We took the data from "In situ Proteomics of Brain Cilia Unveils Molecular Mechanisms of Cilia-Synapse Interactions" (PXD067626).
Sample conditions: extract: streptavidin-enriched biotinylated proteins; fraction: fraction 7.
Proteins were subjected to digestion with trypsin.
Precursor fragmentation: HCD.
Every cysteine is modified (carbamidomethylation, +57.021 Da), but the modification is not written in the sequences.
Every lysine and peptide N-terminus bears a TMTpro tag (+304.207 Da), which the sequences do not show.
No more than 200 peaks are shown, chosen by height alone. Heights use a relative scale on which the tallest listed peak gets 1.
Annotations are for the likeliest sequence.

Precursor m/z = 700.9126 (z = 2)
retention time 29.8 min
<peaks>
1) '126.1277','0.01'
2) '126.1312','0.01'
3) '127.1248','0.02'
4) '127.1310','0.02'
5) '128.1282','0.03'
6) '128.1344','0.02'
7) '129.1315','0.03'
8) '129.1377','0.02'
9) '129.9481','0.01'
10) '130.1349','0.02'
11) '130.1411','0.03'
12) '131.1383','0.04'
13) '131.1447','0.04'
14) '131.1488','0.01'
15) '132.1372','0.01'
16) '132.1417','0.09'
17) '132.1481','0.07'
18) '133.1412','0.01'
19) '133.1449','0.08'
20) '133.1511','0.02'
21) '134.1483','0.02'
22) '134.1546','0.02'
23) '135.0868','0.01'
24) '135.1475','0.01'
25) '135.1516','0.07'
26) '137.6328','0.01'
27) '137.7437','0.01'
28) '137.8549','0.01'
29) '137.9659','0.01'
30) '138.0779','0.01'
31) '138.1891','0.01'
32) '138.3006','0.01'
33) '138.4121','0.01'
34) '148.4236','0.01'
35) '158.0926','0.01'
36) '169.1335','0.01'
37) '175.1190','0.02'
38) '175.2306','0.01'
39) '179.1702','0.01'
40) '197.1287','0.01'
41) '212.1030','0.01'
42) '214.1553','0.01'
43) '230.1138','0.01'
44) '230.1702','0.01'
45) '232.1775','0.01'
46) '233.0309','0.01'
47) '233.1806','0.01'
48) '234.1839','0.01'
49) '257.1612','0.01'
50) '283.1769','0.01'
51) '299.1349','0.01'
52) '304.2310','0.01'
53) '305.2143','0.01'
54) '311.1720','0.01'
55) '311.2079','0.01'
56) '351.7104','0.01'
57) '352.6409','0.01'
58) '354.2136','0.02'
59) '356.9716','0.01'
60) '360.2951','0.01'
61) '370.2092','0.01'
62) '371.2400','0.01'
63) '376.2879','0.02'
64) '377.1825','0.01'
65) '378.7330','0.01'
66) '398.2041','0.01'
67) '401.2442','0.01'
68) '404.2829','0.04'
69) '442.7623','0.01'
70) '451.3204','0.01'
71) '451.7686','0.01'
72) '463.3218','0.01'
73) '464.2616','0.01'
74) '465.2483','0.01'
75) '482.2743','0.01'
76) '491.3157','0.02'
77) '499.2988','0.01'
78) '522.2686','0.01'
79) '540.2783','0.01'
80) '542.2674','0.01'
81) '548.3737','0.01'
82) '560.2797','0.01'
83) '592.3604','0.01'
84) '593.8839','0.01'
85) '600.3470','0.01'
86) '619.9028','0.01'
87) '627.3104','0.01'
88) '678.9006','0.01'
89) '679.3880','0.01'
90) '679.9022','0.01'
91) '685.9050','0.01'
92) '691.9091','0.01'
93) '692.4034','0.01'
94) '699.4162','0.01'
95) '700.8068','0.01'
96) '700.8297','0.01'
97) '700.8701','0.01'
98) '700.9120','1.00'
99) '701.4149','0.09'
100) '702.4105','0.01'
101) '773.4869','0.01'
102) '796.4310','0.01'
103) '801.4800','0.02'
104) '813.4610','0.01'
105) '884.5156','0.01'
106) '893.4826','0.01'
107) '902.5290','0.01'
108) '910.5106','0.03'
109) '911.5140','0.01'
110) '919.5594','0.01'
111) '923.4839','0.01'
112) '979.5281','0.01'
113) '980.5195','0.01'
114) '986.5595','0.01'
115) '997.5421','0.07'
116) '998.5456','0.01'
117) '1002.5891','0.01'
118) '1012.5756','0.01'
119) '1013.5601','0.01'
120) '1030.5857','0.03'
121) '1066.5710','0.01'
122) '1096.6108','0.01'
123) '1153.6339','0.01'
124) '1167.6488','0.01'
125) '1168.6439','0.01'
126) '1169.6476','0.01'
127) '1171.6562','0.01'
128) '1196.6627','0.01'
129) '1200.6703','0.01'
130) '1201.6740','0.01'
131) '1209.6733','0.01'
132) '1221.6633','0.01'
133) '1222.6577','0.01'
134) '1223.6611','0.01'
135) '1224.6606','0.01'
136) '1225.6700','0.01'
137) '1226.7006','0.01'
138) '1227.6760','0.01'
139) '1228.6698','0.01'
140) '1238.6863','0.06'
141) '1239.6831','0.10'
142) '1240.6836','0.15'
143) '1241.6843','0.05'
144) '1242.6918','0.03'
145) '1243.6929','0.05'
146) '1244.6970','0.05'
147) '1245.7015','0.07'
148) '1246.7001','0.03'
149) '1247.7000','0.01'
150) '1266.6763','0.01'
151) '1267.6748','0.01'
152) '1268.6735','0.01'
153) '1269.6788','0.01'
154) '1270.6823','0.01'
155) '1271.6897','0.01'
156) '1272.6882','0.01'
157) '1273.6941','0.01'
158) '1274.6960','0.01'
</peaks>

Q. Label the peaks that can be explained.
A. y(1) (175.1190) | y(3) (371.2400) | y(4) (499.2988) | y(5) (600.3470) | y(7) (813.4610) | y(8) (910.5106) | y(9) (997.5421) | b(1) (404.2829) | b(2) (491.3157) | b(5) (801.4800) | b(6) (902.5290) | b(7) (1030.5857) | b(9) (1226.7006) | y(1)-17 (158.0926) | y(2)-17 (257.1612) | y(3)-17 (354.2136) | y(4)-17 (482.2743) | y(7)-17 (796.4310) | y(8)-17 (893.4826) | y(9)-18 (979.5281) | y(9)-17 (980.5195) | b(6)-18 (884.5156) | b(7)-18 (1012.5756) | b(7)-17 (1013.5601) | b(9)-17 (1209.6733) | a(1) (376.2879) | a(2) (463.3218) | a(5) (773.4869) | a(7) (1002.5891) | parent-18^2 (691.9091) | parent^2 (700.9120) | int(SPN) (299.1349) | int(PNV) (311.1720) | int(SPNV) (398.2041) | int(PNVTQ) (540.2783) | cleaved tag (305.2143) | tag reporter (126.1277) | tag reporter (126.1312) | tag reporter (127.1248) | tag reporter (127.1310) | tag reporter (128.1282) | tag reporter (128.1344) | tag reporter (129.1315) | tag reporter (129.1377) | tag reporter (130.1349) | tag reporter (130.1411) | tag reporter (131.1383) | tag reporter (131.1447) | tag reporter (131.1488) | tag reporter (132.1372) | tag reporter (132.1417) | tag reporter (132.1481) | tag reporter (133.1412) | tag reporter (133.1449) | tag reporter (133.1511) | tag reporter (134.1483) | tag reporter (134.1546) | tag reporter (135.1475) | tag reporter (135.1516) | parent^2 13C (701.4149) | y(8) 13C (911.5140) | y(9) 13C (998.5456)

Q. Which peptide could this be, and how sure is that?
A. {"VSPNVTQPVR": 0.99}

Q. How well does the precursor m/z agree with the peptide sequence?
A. The calculated value is m/z 700.9127, and the resulting error is -0.1 ppm.

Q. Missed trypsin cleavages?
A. There are none.

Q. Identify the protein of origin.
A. Polynucleotide 5'-hydroxyl-kinase NOL9 (Nol9, Q3TZX8), residues 127 to 136.